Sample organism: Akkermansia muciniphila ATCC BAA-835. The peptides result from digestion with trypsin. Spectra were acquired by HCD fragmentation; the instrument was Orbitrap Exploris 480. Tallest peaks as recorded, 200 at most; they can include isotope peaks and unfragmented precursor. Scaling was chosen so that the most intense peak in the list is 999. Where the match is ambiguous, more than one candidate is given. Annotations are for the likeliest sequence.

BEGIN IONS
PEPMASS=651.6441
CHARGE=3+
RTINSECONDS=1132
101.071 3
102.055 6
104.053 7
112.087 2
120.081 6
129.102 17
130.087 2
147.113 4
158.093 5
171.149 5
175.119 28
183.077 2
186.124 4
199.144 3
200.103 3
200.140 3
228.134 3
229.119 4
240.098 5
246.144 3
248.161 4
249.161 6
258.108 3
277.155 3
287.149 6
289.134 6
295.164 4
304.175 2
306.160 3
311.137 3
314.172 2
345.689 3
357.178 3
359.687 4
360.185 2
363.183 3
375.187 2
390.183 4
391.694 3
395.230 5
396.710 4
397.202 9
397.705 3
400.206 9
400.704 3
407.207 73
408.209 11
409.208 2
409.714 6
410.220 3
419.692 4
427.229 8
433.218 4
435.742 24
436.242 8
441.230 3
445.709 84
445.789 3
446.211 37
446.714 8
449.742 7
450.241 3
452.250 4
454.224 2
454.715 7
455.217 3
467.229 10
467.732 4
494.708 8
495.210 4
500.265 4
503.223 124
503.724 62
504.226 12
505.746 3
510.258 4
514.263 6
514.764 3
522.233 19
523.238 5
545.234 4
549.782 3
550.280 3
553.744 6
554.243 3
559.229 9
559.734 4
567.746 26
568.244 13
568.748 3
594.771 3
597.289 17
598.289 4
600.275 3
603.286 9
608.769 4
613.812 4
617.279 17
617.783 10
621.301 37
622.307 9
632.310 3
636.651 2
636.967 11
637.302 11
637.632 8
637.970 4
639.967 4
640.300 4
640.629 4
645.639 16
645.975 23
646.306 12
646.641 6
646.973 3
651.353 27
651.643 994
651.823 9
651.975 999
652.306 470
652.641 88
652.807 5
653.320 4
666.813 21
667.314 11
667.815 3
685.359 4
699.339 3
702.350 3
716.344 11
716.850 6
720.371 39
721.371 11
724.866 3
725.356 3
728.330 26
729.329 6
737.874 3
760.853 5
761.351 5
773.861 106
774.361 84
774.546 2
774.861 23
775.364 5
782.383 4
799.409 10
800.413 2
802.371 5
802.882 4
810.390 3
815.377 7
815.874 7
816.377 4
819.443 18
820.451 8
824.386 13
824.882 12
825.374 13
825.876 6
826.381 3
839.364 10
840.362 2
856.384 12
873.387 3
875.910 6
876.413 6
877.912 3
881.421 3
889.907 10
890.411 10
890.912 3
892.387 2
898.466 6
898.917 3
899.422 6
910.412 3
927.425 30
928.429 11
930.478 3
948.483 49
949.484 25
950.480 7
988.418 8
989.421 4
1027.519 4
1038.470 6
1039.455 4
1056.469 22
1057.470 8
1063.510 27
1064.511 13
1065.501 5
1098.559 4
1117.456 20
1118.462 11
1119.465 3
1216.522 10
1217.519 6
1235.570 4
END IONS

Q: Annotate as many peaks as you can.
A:
* 175.119 = y1
* 306.160 = y2
* 407.207 = y3
* 522.233 = y4
* 621.301 = y5
* 720.371 = y6
* 819.443 = y7
* 948.483 = y8
* 1063.510 = y9
* 760.853 = y13^2
* 304.175 = b2
* 433.218 = b3
* 295.164 = b4^2
* 359.687 = b5^2
* 445.709 = b7^2
* 503.223 = b8^2
* 567.746 = b9^2
* 617.279 = b10^2
* 666.813 = b11^2
* 716.344 = b12^2
* 773.861 = b13^2
* 824.386 = b14^2
* 889.907 = b15^2
* 158.093 = y1-NH3
* 289.134 = y2-NH3
* 390.183 = y3-NH3
* 504.226 = y4-H2O
* 603.286 = y5-H2O
* 930.478 = y8-H2O
* 287.149 = b2-NH3
* 873.387 = b7-NH3
* 988.418 = b8-NH3
* 494.708 = b8-NH3^2
* 1117.456 = b9-NH3
* 559.229 = b9-NH3^2
* 1216.522 = b10-NH3
* 608.769 = b10-NH3^2
* 815.377 = b14-H2O^2
* 645.639 = prec-H2O^3
* 651.643 = prec^3
* 171.149 = internal-VV-CO
* 199.144 = internal-VV
* 229.119 = internal-EV
* 314.172 = internal-VVD
* 102.055 = E immonium
* 104.053 = M immonium
* 112.087 = R-NH3 immonium
* 120.081 = F immonium
* 360.185 = b5^2 isotope
* 408.209 = y3 isotope
* 446.211 = b7^2 isotope
* 446.714 = b7^2 2nd isotope
* 495.210 = b8-NH3^2 isotope
* 503.724 = b8^2 isotope
* 523.238 = y4 isotope
* 559.734 = b9-NH3^2 isotope
* 568.244 = b9^2 isotope
* 568.748 = b9^2 2nd isotope
* 617.783 = b10^2 isotope
* 622.307 = y5 isotope
* 645.975 = prec-H2O^3 isotope
* 646.306 = prec-H2O^3 2nd isotope
* 646.641 = prec-H2O^3 3rd isotope
* 651.975 = prec^3 isotope
* 652.306 = prec^3 2nd isotope
* 652.641 = prec^3 3rd isotope
* 667.314 = b11^2 isotope
* 667.815 = b11^2 2nd isotope
* 716.850 = b12^2 isotope
* 721.371 = y6 isotope
* 761.351 = y13^2 isotope
* 774.361 = b13^2 isotope
* 774.861 = b13^2 2nd isotope
* 775.364 = b13^2 3rd isotope
* 815.874 = b14-H2O^2 isotope
* 816.377 = b14-H2O^2 2nd isotope
* 820.451 = y7 isotope
* 824.882 = b14^2 isotope
* 890.411 = b15^2 isotope
* 890.912 = b15^2 2nd isotope
* 949.484 = y8 isotope
* 950.480 = y8 2nd isotope
* 989.421 = b8-NH3 isotope
* 1064.511 = y9 isotope
* 1118.462 = b9-NH3 isotope
* 1119.465 = b9-NH3 2nd isotope
* 1217.519 = b10-NH3 isotope

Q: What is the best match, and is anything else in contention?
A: FREREGDDEVVVDTMR, firm
Likely also present: AKKGQGDNVEAQMSDFTK, charge 3, m/z 651.98; its peaks: y1 147.113, b2 200.140, y2 248.161, y3 395.230, y4 510.258, y5 597.289, b7 685.359, y6 728.330, b8 799.409, y7 856.384, y8 927.425, b10 1027.519, y9 1056.469, b11 1098.559